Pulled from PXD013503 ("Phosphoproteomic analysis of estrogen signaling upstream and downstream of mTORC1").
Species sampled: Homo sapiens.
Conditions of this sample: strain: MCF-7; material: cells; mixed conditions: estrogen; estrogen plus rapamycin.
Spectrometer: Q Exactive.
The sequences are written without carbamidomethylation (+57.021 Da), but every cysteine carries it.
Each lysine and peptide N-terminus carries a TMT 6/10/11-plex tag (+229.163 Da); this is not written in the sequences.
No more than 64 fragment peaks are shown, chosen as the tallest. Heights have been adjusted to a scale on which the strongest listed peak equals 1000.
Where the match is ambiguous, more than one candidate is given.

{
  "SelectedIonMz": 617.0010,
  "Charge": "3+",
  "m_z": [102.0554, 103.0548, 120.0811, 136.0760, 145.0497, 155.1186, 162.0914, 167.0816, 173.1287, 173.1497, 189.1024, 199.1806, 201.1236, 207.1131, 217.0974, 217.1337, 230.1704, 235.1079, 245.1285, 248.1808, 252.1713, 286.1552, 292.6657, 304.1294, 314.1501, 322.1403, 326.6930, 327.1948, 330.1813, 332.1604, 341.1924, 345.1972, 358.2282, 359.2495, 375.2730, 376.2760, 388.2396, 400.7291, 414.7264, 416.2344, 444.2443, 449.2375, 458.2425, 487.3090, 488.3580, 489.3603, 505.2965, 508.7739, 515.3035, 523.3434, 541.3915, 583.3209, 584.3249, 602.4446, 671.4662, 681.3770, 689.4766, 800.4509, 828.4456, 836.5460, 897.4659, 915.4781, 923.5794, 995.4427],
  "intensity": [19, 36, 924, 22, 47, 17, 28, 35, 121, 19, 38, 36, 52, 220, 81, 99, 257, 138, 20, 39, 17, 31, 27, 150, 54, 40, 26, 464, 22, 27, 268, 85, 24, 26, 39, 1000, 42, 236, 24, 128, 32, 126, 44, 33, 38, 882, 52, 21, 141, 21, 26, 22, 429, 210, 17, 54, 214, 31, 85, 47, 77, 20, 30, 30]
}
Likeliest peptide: DAVS(ph)PFSFSLLK (99%)
Modified residues: phosphorylation on S4
Precursor error: -1.5 ppm
Explained intensity: 68%
From protein: Serine/threonine-protein phosphatase 6 regulatory ankyrin repeat subunit C (ANKRD52, Q8NB46)
Protein's organism: Homo sapiens
Measured neutral mass: 1847.981 Da
Stretches of unproven order: S4-F6
Labelled peaks: 376.2760 = y1, 489.3603 = y2, 602.4446 = y3, 689.4766 = y4, 836.5460 = y5, 923.5794 = y6, 345.1972 = b1, 416.2344 = b2, 515.3035 = b3, 359.2495 = y1-NH3, 671.4662 = y4-H2O, 681.3770 = b5-H3PO4, 828.4456 = b6-H3PO4, 915.4781 = b7-H3PO4, 995.4427 = b7-H2O, 388.2396 = a2, 487.3090 = a3, 173.1287 = SL-CO internal, 201.1236 = SL internal, 207.1131 = FS-CO internal, 217.0974 = FS-H2O internal, 217.1337 = PF-CO internal, 235.1079 = FS internal, 245.1285 = PF internal, 304.1294 = SFS-H2O internal, 314.1501 = PFS-H2O internal, 322.1403 = SFS internal, 332.1604 = PFS internal, 120.0811 = imm(F), 230.1704 = cleaved tag